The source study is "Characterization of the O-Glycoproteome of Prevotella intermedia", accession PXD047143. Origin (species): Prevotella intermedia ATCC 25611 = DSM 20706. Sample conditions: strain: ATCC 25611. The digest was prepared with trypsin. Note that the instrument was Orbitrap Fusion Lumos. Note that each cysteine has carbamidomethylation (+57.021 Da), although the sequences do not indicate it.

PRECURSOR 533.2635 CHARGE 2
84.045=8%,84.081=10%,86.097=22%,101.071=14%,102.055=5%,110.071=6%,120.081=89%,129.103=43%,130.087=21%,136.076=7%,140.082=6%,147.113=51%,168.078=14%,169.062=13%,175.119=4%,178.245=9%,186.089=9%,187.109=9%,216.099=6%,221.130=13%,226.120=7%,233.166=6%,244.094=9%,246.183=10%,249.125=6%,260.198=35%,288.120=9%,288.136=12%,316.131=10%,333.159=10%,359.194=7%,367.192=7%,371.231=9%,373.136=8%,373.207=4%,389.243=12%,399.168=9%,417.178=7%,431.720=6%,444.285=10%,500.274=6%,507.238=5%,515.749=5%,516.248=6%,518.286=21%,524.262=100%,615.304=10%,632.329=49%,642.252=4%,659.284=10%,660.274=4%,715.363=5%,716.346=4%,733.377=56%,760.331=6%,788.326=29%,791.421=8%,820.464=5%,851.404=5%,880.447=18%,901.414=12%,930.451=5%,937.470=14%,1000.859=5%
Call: QGFTNEELK
Probability correct: 99%
Alternatives: nothing close
Mods: none; Molecular formula: C46H72N12O17; Precursor error: -1.3 ppm; Share of listed intensity explained: 81%; Backbone bonds with an ion: 8 of 8; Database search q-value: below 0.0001; Observed mass: 1064.512 Da; Order not fixed by the main ion series: none
Explained peaks:
84.045=8% = imm E-18,84.081=10% = imm K-17,86.097=22% = imm L/I,101.071=14% = a1,102.055=5% = imm E,110.071=6% = n/a,120.081=89% = imm F,129.103=43% = y1-18,130.087=21% = y1-17,136.076=7% = n/a,140.082=6% = n/a,147.113=51% = y1,168.078=14% = b2-18,169.062=13% = b2-17,175.119=4% = n/a,178.245=9% = n/a,186.089=9% = b2,187.109=9% = n/a,216.099=6% = int. TN,221.130=13% = int. FT-28,226.120=7% = n/a,233.166=6% = n/a,244.094=9% = int. NE,246.183=10% = n/a,249.125=6% = int. FT,260.198=35% = y2,288.120=9% = n/a,288.136=12% = n/a,316.131=10% = b3-17,333.159=10% = b3,359.194=7% = n/a,367.192=7% = y6^2+,371.231=9% = y3-18,373.136=8% = int. NEE,373.207=4% = n/a,389.243=12% = y3,399.168=9% = n/a,417.178=7% = b4-17,431.720=6% = y7-18^2+,444.285=10% = n/a,500.274=6% = y4-18,507.238=5% = n/a,515.749=5% = n/a,516.248=6% = n/a,518.286=21% = y4,524.262=100% = p-18^2+,615.304=10% = y5-17,632.329=49% = y5,642.252=4% = n/a,659.284=10% = b6-18,660.274=4% = n/a,715.363=5% = y6-18,716.346=4% = y6-17,733.377=56% = y6,760.331=6% = n/a,788.326=29% = b7-18,791.421=8% = n/a,820.464=5% = n/a,851.404=5% = n/a,880.447=18% = y7,901.414=12% = b8-18,930.451=5% = n/a,937.470=14% = y8,1000.859=5% = n/a